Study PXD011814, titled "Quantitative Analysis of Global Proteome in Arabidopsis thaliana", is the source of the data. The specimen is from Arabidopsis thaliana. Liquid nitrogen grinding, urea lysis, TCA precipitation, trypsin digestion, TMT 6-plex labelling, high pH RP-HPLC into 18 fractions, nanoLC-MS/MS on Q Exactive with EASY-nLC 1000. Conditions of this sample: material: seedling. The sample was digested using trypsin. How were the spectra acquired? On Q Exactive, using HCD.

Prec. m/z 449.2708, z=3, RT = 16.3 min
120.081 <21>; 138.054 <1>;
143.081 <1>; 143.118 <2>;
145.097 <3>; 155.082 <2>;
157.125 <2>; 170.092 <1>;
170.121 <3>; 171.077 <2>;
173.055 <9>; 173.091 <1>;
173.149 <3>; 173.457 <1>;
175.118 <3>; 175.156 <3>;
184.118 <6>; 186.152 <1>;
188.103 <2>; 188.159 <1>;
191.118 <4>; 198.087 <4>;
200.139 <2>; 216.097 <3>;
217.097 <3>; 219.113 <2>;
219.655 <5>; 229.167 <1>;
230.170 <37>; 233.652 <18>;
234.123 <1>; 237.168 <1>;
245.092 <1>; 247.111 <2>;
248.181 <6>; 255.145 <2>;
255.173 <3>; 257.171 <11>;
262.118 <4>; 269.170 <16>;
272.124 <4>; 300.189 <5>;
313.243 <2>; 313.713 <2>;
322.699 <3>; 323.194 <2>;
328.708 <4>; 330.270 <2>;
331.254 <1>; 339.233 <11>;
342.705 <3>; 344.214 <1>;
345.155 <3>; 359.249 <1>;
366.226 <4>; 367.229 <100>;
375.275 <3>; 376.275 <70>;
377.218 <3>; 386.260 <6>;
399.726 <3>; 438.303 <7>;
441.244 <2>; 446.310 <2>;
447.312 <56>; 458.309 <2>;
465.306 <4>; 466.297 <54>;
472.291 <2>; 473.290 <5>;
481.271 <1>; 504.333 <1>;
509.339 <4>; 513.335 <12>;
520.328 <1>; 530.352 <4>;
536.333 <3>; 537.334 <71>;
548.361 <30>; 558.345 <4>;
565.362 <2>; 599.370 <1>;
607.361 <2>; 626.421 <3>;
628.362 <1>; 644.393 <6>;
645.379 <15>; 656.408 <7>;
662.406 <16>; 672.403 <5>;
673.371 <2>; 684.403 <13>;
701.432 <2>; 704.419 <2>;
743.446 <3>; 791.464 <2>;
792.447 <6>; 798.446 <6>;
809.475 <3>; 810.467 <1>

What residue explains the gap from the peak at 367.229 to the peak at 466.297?
The separation is 99.068, consistent with valine (V) at residue mass 99.068.

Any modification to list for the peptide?
Yes, namely a TMT 6/10/11-plex tag on the N-terminus and a TMT 6/10/11-plex tag on K8.

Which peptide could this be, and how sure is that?
1. [+229.1629]-HVAFNTAK[+229.1629] (confidence 99%)

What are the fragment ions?
b1: 367.229
b3: 537.334
y1: 376.275
y2: 447.312
b2: 466.297
intact tag: 230.170
y3: 548.361
imm. F: 120.081
b2²⁺: 233.652
y4: 662.406
b3²⁺: 269.170
y4-NH3: 645.379
b4: 684.403
a1: 339.233
a2: 438.303
a4: 656.408
b5: 798.446
y5-NH3: 792.447
b1²⁺: 184.118
y4-H2O: 644.393
int(FN): 262.118
a3: 509.339
int(AF-CO): 191.118
y3-H2O: 530.352
int(NT-H2O): 198.087
y5: 809.475
int(NT): 216.097
b5²⁺: 399.726
int(TA-CO): 145.097
y4-H2O²⁺: 322.699
b4²⁺: 342.705
y4-NH3²⁺: 323.194
int(TA-H2O): 155.082
b6-H2O²⁺: 441.244
int(NT-CO): 188.103
int(AF): 219.113
y5-H2O: 791.464
int(TA): 173.091
int(FN-CO): 234.123
y1-NH3: 359.249

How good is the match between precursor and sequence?
m/z calculated: 449.2713. Resulting error: -1.0 ppm.

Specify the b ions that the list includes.
b1, b2, b3, b4 and b5.

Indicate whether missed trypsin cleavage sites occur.
Missed sites: 0.